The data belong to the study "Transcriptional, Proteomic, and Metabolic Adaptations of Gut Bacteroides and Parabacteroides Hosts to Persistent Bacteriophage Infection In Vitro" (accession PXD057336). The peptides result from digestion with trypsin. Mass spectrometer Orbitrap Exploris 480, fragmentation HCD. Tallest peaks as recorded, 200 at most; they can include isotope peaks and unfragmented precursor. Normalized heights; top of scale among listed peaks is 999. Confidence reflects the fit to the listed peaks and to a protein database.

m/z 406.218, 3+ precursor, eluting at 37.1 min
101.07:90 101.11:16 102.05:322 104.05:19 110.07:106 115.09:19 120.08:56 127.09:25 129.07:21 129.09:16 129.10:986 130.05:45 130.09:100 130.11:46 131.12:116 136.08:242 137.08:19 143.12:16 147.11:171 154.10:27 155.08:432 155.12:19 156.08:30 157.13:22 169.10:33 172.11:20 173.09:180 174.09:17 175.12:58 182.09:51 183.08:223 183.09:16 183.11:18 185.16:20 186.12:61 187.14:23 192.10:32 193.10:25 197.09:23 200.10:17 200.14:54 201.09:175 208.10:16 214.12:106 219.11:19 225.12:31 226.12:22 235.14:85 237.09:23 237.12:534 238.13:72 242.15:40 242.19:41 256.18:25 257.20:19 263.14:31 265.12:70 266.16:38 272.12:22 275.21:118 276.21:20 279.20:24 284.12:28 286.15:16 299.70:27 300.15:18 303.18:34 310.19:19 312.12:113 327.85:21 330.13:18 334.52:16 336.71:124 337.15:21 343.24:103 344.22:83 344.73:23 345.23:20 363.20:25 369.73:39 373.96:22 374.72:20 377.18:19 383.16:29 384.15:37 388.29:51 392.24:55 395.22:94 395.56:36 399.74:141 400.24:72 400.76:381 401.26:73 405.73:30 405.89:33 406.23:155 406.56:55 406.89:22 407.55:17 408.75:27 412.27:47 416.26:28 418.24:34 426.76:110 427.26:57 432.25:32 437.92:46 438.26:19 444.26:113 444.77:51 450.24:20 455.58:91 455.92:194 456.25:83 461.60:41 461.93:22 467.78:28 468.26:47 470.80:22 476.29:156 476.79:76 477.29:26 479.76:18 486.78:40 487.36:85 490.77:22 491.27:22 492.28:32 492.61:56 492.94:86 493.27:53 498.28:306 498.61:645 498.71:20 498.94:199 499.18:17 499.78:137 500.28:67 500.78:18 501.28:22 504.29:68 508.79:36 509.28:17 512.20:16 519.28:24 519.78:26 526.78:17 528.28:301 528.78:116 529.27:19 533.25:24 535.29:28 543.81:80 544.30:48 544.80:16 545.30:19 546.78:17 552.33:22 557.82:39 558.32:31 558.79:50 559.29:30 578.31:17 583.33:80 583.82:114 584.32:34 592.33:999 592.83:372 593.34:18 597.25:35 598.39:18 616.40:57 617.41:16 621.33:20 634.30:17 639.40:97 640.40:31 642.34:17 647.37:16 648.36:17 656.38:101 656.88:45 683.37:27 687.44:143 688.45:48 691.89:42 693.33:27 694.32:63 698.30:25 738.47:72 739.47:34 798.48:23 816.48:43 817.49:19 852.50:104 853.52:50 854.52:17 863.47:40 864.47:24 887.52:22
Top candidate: EAEAEAEVIKK 99%
Modified residues: none; Calculated monoisotopic mass: 1215.6347 Da; Explained intensity: 27%; Cleavages seen: 9 of 10; Organism: Bacteroides intestinalis; Precursor neutral mass: 1215.632 Da
Fragment matches:
- 147.11: y1
- 275.21: y2
- 388.29: y3
- 487.36: y4
- 616.40: y5
- 687.44: y6
- 344.22: y6++
- 816.48: y7
- 408.75: y7++
- 887.52: y8
- 444.26: y8++
- 508.79: y9++
- 201.09: b2
- 330.13: b3
- 129.10: y1-H2O
- 130.09: y1-NH3
- 257.20: y2-H2O
- 598.39: y5-H2O
- 299.70: y5-H2O++
- 798.48: y7-H2O
- 399.74: y7-H2O++
- 400.24: y7-NH3++
- 499.78: y9-H2O++
- 535.29: y10-H2O++
- 183.08: b2-H2O
- 312.12: b3-H2O
- 383.16: b4-H2O
- 512.20: b5-H2O
- 102.05: a1
- 173.09: a2
- 272.12: internal-AEA
- 300.15: internal-AEV
- 101.11: imm(K)
- 130.11: y1-H2O isotope
- 174.09: a2 isotope
- 276.21: y2 isotope
- 344.73: y6++ isotope
- 345.23: y6++ 2nd isotope
- 444.77: y8++ isotope
- 500.28: y9-H2O++ isotope
- 500.78: y9-H2O++ 2nd isotope
- 617.41: y5 isotope
- 817.49: y7 isotope
Further peaks fit a co-eluting peptide: TYVNVNIHKK (3+, m/z 405.90): b2 265.12, y3 412.27, y5 639.40, y6 738.47, y7 852.50